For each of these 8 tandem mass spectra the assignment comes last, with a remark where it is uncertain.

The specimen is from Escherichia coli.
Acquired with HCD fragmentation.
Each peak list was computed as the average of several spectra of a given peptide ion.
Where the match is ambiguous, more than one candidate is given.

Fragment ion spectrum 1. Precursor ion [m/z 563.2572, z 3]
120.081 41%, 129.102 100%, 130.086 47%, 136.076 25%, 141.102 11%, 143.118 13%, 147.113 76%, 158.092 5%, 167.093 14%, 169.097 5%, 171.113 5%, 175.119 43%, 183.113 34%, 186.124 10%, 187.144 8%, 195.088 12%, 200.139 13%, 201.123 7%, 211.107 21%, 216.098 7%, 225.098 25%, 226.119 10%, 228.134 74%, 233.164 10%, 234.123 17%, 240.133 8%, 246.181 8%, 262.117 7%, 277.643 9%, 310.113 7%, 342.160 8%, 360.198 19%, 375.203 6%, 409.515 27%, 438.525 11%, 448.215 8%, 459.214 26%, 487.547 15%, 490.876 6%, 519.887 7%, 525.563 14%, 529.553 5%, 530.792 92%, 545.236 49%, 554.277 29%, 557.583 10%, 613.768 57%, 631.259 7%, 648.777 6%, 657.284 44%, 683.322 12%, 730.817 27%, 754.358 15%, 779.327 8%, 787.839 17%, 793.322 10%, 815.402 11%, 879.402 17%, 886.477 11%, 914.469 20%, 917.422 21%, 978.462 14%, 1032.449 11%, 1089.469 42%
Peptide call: LNFSHGDYAEH[Carbamidomethyl]GQR (confidence 99%)
Bond coverage: 12 of 13
Matched peaks: 175.119: y1, 360.198: y3, 554.277: y4, 277.643: y4^2, 683.322: y5, 342.160: y5^2, 754.358: y6, 917.422: y7, 459.214: y7^2, 1032.449: y8, 1089.469: y9, 545.236: y9^2, 613.768: y10^2, 657.284: y11^2, 438.525: y11^3, 730.817: y12^2, 487.547: y12^3, 787.839: y13^2, 525.563: y13^3, 228.134: b2, 375.203: b3, 158.092: y1-NH3, 648.777: y11-NH3^2, 779.327: y13-NH3^2, 211.107: b2-NH3, 200.139: a2, 557.583: parent-NH3^3, 167.093: internal-HG-CO, 195.088: internal-HG, 225.098: internal-SH, 234.123: internal-NF-CO, 262.117: internal-NF, 310.113: internal-HGD, 120.081: imm F, 136.076: imm Y

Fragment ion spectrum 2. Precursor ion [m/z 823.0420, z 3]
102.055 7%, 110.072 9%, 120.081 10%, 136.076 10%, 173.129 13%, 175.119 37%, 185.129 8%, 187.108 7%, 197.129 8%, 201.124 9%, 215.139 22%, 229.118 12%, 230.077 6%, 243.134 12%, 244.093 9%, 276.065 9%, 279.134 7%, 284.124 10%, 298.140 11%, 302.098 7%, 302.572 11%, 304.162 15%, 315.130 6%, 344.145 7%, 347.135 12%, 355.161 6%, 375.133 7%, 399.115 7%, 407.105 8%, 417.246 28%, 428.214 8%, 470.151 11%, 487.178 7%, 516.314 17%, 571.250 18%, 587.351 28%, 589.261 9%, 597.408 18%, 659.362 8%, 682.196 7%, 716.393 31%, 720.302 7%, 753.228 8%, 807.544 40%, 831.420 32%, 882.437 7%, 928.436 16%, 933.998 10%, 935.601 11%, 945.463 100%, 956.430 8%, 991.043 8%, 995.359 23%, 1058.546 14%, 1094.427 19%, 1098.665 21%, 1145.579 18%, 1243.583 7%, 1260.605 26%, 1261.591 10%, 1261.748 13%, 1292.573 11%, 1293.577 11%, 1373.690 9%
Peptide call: ELAGW[Dioxidation]MC[Carbamidomethyl]DVLDSINDEAVIER (confidence 99%)
Bond coverage: 16 of 20
Matched peaks: 175.119: y1, 304.162: y2, 417.246: y3, 516.314: y4, 587.351: y5, 716.393: y6, 831.420: y7, 945.463: y8, 1058.546: y9, 1145.579: y10, 1260.605: y11, 1373.690: y12, 243.134: b2, 589.261: b5, 720.302: b6, 995.359: b8, 1094.427: b9, 928.436: y8-NH3, 1243.583: y11-NH3, 571.250: b5-H2O, 102.055: a1, 215.139: a2, 173.129: internal-SI-CO, 185.129: internal-LA, 201.124: internal-SI, 229.118: internal-LD, 230.077: internal-ND, 276.065: internal-C[Carbamidomethyl]D, 347.135: internal-AGW[Dioxidation], 375.133: internal-C[Carbamidomethyl]DV, 407.105: internal-MC[Carbamidomethyl]D, 1261.591: y11 iso1

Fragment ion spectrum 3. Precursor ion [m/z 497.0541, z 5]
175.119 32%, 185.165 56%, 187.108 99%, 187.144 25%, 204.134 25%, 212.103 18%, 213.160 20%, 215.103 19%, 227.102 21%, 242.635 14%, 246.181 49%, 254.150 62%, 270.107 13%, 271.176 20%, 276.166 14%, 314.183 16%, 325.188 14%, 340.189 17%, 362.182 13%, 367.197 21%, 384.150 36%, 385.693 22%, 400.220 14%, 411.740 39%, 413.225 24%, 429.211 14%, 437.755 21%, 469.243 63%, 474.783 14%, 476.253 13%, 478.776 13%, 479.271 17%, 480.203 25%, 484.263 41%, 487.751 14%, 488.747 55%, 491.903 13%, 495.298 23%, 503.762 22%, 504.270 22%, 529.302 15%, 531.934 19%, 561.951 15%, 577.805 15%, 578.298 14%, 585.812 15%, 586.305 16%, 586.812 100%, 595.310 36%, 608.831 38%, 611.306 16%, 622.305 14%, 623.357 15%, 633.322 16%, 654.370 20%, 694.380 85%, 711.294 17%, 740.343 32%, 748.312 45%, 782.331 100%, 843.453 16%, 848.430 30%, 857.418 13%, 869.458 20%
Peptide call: VQM[Carbamidomethyl]LAQAAEEHPLHGGTGIAHTR (confidence 60%); or VQMLAQAAEEH[Carbamidomethyl]PLHGGTGIAHTR (confidence 15%); or [Carbamidomethyl]-VQMLAQAAEEHPLHGGTGIAHTR (confidence 10%)
Matched peaks, assuming the first: 175.119: y1, 276.166: y2, 413.225: y3, 484.263: y4, 242.635: y4^2, 654.370: y6, 869.458: y9, 503.762: y10^2, 608.831: y12^2, 504.270: y10^2 iso1

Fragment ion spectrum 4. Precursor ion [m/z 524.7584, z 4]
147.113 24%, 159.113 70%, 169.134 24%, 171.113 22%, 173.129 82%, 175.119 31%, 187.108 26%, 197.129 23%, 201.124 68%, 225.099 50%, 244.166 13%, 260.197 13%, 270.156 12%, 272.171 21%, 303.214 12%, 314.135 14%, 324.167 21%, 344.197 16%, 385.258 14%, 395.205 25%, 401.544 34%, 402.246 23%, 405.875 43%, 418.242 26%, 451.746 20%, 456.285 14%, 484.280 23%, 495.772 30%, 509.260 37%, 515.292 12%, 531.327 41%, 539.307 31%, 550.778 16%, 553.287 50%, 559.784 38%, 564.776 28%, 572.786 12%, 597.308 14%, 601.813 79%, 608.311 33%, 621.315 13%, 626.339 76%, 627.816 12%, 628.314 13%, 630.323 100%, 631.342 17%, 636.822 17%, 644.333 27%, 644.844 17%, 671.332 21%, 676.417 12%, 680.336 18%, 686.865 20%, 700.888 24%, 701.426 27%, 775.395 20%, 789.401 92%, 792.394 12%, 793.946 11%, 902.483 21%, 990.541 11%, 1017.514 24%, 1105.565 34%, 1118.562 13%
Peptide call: SVM[Oxidation]T[Acetyl]LFSGPTDIYSHQVR (confidence 99%)
Bond coverage: 12 of 17
Matched peaks: 175.119: y1, 402.246: y3, 539.307: y4, 270.156: y4^2, 626.339: y5, 789.401: y6, 395.205: y6^2, 902.483: y7, 451.746: y7^2, 1017.514: y8, 509.260: y8^2, 1118.562: y9, 559.784: y9^2, 608.311: y10^2, 405.875: y10^3, 636.822: y11^2, 680.336: y12^2, 187.108: b2, 550.778: y9-H2O^2, 627.816: y11-H2O^2, 628.314: y11-NH3^2, 671.332: y12-H2O^2, 159.113: a2, 314.135: internal-PTD

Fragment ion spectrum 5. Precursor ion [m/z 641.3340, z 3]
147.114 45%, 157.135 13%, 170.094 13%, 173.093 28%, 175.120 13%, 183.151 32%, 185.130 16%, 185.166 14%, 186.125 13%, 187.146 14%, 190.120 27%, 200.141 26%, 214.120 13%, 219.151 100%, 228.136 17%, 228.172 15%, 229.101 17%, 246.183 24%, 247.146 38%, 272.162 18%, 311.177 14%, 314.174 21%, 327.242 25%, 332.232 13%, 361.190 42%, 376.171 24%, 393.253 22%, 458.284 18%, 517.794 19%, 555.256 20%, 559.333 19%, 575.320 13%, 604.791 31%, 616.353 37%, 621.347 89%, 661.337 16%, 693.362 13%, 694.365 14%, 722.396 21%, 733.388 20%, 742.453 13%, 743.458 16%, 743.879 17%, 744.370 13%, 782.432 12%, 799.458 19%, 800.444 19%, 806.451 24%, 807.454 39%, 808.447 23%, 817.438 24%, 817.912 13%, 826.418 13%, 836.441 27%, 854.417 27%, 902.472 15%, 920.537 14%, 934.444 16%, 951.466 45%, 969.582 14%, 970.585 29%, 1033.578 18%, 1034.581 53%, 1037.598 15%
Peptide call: KVVMTGPSK[Carbamyl]DNTPMFVK (confidence 99%)
Bond coverage: 13 of 16
Matched peaks: 147.114: y1, 246.183: y2, 393.253: y3, 621.347: y5, 311.177: y5^2, 722.396: y6, 836.441: y7, 951.466: y8, 228.172: b2, 327.242: b3, 458.284: b4, 559.333: b5, 616.353: b6, 800.444: b8, 934.444: y8-NH3, 782.432: b8-H2O, 376.171: internal-PMF

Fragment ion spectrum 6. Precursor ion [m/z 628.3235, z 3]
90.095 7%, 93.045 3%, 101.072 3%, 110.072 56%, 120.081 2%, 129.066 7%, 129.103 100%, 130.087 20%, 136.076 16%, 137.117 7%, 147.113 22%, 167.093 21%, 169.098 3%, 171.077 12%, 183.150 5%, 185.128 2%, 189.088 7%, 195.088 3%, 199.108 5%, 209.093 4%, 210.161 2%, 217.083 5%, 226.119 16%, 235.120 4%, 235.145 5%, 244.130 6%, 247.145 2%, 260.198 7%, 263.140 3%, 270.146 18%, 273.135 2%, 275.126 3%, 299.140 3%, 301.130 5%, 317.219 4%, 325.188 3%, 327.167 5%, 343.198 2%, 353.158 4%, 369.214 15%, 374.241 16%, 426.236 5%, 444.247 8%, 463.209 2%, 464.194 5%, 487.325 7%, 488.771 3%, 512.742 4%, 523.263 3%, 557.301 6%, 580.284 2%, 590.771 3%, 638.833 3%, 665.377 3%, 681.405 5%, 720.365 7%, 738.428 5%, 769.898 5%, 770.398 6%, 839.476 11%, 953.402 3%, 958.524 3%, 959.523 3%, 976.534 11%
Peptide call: TDKVYYHHTGH[Carbamidomethyl]IGGIK (confidence 99%)
Bond coverage: 14 of 15
Matched peaks: 147.113: y1, 260.198: y2, 317.219: y3, 374.241: y4, 487.325: y5, 681.405: y6, 738.428: y7, 839.476: y8, 976.534: y9, 488.771: y9^2, 557.301: y10^2, 638.833: y11^2, 720.365: y12^2, 769.898: y13^2, 217.083: b2, 444.247: b4, 129.103: y1-H2O, 130.087: y1-NH3, 958.524: y9-H2O, 327.167: b3-H2O, 426.236: b4-H2O, 189.088: a2, 235.145: internal-VY-CO, 244.130: internal-DK, 263.140: internal-VY, 273.135: internal-YH-CO, 275.126: internal-HH, 301.130: internal-YH, 343.198: internal-DKV, 353.158: internal-TGH[Carbamidomethyl], 464.194: internal-YYH, 110.072: imm H, 136.076: imm Y, 770.398: y13^2 iso1, 959.523: y9-H2O iso1

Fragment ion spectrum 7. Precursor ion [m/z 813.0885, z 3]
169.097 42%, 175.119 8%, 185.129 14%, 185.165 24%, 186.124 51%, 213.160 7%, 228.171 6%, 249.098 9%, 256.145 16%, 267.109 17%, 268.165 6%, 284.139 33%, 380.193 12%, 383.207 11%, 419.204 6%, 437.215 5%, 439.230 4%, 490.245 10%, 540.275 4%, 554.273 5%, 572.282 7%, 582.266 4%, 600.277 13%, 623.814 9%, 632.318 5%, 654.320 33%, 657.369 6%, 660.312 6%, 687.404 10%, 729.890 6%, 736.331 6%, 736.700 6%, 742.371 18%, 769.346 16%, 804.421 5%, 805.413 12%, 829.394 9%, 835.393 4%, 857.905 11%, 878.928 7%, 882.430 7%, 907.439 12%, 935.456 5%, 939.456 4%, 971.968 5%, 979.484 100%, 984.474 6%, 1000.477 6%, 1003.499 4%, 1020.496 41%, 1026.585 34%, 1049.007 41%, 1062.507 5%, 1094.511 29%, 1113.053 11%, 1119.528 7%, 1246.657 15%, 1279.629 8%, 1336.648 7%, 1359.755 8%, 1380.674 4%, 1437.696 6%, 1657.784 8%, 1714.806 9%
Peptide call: LVKPWVGGYTGK[Carbamidomethyl]DPLDNTYTR (confidence 95%)
Bond coverage: 17 of 20
Matched peaks: 175.119: y1, 439.230: y3, 540.275: y4, 654.320: y5, 769.346: y6, 882.430: y7, 979.484: y8, 490.245: y8^2, 1094.511: y9, 1279.629: y10, 1336.648: y11, 1437.696: y12, 1657.784: y14, 829.394: y14^2, 1714.806: y15, 857.905: y15^2, 907.439: y16^2, 1000.477: y17^2, 1049.007: y18^2, 1113.053: y19^2, 742.371: y19^3, 213.160: b2, 729.890: b13^2, 660.312: y11-NH3^2, 185.165: a2, 228.171: internal-VK, 256.145: internal-PW-CO, 284.139: internal-PW, 383.207: internal-PWV

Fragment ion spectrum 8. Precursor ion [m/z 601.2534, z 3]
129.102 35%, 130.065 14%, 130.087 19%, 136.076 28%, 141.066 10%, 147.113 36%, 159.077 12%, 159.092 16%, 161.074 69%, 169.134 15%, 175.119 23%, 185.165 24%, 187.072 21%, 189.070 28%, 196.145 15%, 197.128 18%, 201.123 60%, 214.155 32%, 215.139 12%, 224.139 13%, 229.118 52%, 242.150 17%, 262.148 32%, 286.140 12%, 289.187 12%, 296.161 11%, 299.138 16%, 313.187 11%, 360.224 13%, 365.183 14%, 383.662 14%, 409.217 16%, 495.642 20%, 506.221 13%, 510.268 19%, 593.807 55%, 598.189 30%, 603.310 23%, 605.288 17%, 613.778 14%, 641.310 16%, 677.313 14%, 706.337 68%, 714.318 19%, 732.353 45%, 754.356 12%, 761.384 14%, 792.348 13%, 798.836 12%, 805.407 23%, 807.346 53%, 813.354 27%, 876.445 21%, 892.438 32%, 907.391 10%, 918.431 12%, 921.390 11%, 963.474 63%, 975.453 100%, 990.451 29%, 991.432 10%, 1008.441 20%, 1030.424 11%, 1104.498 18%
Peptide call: GMGESNPVTGNTC[Carbamidomethyl]DNVK with a sodium ion in place of a proton (+21.982 Da) (unlocalised) (confidence 90%)
Matched peaks: 147.113: y1, 360.224: y3, 907.391: y8, 1008.441: y9, 807.346: y15^2, 189.070: b2, 598.189: b6, 129.102: y1-H2O, 130.087: y1-NH3, 798.836: y15-NH3^2, 161.074: a2, 299.138: internal-SNP